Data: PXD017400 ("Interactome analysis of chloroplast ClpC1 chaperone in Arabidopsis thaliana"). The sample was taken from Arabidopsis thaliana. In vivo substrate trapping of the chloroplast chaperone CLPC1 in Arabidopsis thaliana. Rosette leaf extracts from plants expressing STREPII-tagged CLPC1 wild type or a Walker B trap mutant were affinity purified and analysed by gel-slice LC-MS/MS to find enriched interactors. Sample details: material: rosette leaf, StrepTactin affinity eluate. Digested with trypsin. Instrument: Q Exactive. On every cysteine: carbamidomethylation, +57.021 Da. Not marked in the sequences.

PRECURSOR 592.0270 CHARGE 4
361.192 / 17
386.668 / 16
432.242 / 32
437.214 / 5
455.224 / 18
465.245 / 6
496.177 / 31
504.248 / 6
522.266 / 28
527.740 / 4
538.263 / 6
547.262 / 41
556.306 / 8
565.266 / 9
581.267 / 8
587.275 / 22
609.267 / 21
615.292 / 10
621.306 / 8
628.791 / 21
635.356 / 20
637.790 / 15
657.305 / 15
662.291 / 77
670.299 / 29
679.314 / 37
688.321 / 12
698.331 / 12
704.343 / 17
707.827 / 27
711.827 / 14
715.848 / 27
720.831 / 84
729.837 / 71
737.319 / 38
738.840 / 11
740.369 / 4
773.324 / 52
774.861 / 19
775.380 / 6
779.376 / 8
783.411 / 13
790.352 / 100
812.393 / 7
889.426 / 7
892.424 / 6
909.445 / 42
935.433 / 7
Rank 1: HEDNIQPTHTTTTVQDDAWR (near certain, 99%)
Formula: C99H149N31O37
Theoretical neutral mass: 2364.0731 Da
Precursor mass error: +2.5 ppm
Explained intensity: 63%
Cleavages seen: 13 of 19
Precursor neutral mass: 2364.079 Da
Peaks accounted for: 790.352 -> y6; 662.291 -> y5; 729.837 -> b13-H2O(2+); 773.324 -> y6-NH3; 547.262 -> y4; 737.319 -> b6; 679.314 -> b12-H2O(2+); 432.242 -> y3; 496.177 -> b4; 715.848 -> y12(2+); 587.275 -> b10(2+); 628.791 -> b11-H2O(2+); 609.267 -> b5; 361.192 -> y2; 386.668 -> y6-H2O(2+); 637.790 -> b11(2+); 688.321 -> b12(2+); 738.840 -> b13(2+); 581.267 -> a5; 779.376 -> b14-H2O(2+); 935.433 -> b8; 889.426 -> y7; 538.263 -> int(PTHTT); 437.214 -> int(PTHT); 527.740 -> b9-H2O(2+)